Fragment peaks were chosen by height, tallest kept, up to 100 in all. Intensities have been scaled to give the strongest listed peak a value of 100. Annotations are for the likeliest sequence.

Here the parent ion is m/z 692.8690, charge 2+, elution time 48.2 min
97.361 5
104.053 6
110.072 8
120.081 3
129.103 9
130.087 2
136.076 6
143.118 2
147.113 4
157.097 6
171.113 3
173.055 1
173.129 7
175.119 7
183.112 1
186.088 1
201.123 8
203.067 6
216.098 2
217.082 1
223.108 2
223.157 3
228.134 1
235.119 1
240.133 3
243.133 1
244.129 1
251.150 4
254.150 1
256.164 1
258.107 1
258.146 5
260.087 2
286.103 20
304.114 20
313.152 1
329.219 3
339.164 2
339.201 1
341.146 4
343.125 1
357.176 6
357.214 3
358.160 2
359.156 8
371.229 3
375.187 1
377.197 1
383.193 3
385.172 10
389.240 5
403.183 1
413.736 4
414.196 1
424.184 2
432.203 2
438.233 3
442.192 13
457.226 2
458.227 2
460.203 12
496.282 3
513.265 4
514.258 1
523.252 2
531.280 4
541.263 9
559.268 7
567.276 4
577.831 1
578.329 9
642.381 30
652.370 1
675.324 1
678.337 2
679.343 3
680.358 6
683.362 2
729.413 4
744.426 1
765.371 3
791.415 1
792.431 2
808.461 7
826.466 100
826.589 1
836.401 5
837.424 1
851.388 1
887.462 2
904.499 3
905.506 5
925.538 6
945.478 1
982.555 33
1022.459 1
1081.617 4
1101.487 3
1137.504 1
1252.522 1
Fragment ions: [(147.113, "y1 +K"), (389.240, "y3 +EL"), (642.381, "y6 +PGV"), (729.413, "y7 +S"), (826.466, "y8 +P"), (413.736, "y8++"), (925.538, "y9 +V"), (982.555, "y10 +G"), (1081.617, "y11 +V"), (203.067, "b2 +SD"), (304.114, "b3 +T"), (403.183, "b4 +V"), (460.203, "b5 +G"), (559.268, "b6 +V"), (129.103, "y1-H2O"), (130.087, "y1-NH3"), (371.229, "y3-H2O"), (808.461, "y8-H2O"), (286.103, "b3-H2O"), (385.172, "b4-H2O"), (442.192, "b5-H2O"), (541.263, "b6-H2O"), (375.187, "a4"), (531.280, "a6"), (157.097, "internal VG"), (173.129, "internal TV-CO"), (183.112, "internal TV-H2O"), (201.123, "internal TV"), (217.082, "internal DT"), (240.133, "internal TVG-H2O"), (243.133, "internal EL"), (254.150, "internal GVP"), (256.164, "internal VGV"), (258.146, "internal TVG"), (339.164, "internal PSPG"), (357.214, "internal TVGV"), (383.193, "internal PGVE"), (438.233, "internal PSPGV"), (567.276, "internal PSPGVE")]
Interpretation: SDTVGVPSPGVELK
Match probability: 0.99
PTMs: none | Formula: C60H101N15O22 | Calculated mass: 1383.7246 Da | Mass error: -0.8 ppm | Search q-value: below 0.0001 | Organism: Paracoccus denitrificans | Precursor neutral mass: 1383.723 Da | Order not fixed by the main ion series: S1-D2, P9-V11, E12-L13

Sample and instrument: Species sampled: Paracoccus denitrificans SD1. The sample: material: cells. Protein cleavage by trypsin. Fragmentation was carried out by HCD, with Orbitrap Exploris 480 as the instrument.